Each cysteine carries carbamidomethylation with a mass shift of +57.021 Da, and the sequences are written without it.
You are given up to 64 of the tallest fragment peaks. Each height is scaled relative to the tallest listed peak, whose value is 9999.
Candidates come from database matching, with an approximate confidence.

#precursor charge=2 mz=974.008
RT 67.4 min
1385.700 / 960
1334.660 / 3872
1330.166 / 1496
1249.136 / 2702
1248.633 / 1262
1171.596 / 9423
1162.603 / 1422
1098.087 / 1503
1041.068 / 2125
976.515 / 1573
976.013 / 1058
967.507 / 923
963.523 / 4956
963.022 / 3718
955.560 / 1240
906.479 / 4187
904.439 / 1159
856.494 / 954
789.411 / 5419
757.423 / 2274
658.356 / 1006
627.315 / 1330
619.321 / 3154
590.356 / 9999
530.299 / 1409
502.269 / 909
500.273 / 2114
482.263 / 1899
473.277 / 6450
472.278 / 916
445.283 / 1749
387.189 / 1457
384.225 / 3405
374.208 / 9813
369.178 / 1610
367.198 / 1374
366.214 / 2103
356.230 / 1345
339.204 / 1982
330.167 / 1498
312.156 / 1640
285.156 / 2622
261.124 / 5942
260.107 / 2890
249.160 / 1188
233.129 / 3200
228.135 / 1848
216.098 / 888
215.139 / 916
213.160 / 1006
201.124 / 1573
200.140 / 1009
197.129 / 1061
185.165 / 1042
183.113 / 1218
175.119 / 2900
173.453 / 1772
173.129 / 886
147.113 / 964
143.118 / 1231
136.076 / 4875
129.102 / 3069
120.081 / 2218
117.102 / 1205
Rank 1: ISELGIYPAVDPLESTSR (85%)
PTMs: none
Formula: C86H139N21O30
Calculated monoisotopic mass: 1945.9997 Da
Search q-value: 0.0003
Neutral mass: 1946.001 Da
Stretches of unproven order: I1-S2, L4-G5, P8-V10, P12-S17
Explained peaks:
1385.700 / 960 [none]
1334.660 / 3872 [y12]
1330.166 / 1496 [none]
1249.136 / 2702 [none]
1248.633 / 1262 [none]
1171.596 / 9423 [y11]
1162.603 / 1422 [none]
1098.087 / 1503 [none]
1041.068 / 2125 [none]
976.515 / 1573 [none]
976.013 / 1058 [none]
967.507 / 923 [none]
963.523 / 4956 [none]
963.022 / 3718 [none]
955.560 / 1240 [none]
906.479 / 4187 [none]
904.439 / 1159 [y8]
856.494 / 954 [none]
789.411 / 5419 [y7]
757.423 / 2274 [none]
658.356 / 1006 [none]
627.315 / 1330 [none]
619.321 / 3154 [none]
590.356 / 9999 [none]
530.299 / 1409 [none]
502.269 / 909 [none]
500.273 / 2114 [b5]
482.263 / 1899 [b5-H2O]
473.277 / 6450 [none]
472.278 / 916 [a5]
445.283 / 1749 [none]
387.189 / 1457 [int(SELG)]
384.225 / 3405 [none]
374.208 / 9813 [int(IYP)]
369.178 / 1610 [none]
367.198 / 1374 [none]
366.214 / 2103 [none]
356.230 / 1345 [none]
339.204 / 1982 [none]
330.167 / 1498 [b3]
312.156 / 1640 [b3-H2O]
285.156 / 2622 [none]
261.124 / 5942 [none]
260.107 / 2890 [none]
249.160 / 1188 [none]
233.129 / 3200 [none]
228.135 / 1848 [none]
216.098 / 888 [none]
215.139 / 916 [none]
213.160 / 1006 [none]
201.124 / 1573 [b2]
200.140 / 1009 [none]
197.129 / 1061 [none]
185.165 / 1042 [none]
183.113 / 1218 [b2-H2O]
175.119 / 2900 [y1]
173.453 / 1772 [none]
173.129 / 886 [a2]
147.113 / 964 [none]
143.118 / 1231 [none]
136.076 / 4875 [Imm-Y]
129.102 / 3069 [none]
120.081 / 2218 [none]
117.102 / 1205 [none]

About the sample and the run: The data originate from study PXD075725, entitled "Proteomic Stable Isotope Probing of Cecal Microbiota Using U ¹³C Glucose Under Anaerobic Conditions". Sample conditions: organism: mouse cecal microbiota; treatment: 100% U-13C glucose labelling; medium: deoxygenated M9 medium with 0.3 g/L sodium thioglycolate; setting: anaerobic incubation. Protein digestion was performed with trypsin. The instrument was Orbitrap Fusion Lumos, and the fragmentation method was HCD.